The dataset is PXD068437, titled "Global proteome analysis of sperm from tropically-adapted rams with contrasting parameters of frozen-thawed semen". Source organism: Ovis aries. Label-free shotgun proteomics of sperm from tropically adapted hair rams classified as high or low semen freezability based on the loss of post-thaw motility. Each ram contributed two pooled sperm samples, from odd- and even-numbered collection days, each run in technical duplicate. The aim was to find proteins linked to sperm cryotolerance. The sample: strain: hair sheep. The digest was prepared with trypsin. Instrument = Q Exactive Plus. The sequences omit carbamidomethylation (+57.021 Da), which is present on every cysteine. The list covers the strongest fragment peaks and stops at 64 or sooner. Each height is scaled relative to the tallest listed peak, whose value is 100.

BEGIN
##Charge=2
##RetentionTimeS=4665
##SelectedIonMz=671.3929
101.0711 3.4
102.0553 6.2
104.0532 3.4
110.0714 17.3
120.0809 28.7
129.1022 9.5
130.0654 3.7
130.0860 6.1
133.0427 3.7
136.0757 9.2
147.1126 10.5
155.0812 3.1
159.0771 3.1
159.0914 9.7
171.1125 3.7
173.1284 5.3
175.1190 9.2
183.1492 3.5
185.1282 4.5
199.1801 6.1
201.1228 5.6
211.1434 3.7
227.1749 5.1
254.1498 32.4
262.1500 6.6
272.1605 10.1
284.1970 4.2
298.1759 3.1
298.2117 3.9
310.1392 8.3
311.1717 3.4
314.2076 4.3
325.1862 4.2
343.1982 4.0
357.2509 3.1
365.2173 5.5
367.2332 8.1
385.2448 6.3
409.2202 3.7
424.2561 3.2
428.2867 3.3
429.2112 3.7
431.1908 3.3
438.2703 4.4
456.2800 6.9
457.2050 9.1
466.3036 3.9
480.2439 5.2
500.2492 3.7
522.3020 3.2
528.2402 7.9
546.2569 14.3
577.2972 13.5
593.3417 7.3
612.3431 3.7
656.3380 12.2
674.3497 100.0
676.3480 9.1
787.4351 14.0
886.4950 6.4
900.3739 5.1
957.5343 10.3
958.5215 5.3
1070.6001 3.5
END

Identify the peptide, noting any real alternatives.
* ASLLAVLPPDFAK 99%

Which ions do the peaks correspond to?
120.0809: imm F
129.1022: y1-H2O
130.0860: y1-NH3
147.1126: y1
159.0771: b2
171.1125: int(AV)
183.1492: int(LP-CO)
185.1282: int(LA)
199.1801: int(LL-CO)
201.1228: y2-NH3
211.1434: int(LP)
227.1749: int(LL)
254.1498: b3-H2O
272.1605: b3
284.1970: int(LAV)
298.2117: int(LLA)
310.1392: int(PPD)
314.2076: int(SLL)
357.2509: a4
365.2173: y3
367.2332: b4-H2O
385.2448: b4
428.2867: a5
431.1908: int(PDFA)
438.2703: b5-H2O
456.2800: b5
457.2050: int(PPDF)
480.2439: y4
577.2972: y5
656.3380: y6-H2O
674.3497: y6
787.4351: y7
886.4950: y8
957.5343: y9

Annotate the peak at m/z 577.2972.
m/z 577.2972 is identified as y5, representing the last 5 residues (PDFAK), charge 1+.

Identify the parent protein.
Uncharacterized protein (A0AC11DSX8), residues 381 to 393 (not unique: other genes encoding it, 1).

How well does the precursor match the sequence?
With a calculated m/z of 671.3925, the error comes to +0.6 ppm.

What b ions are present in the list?
b2, b3, b4 and b5.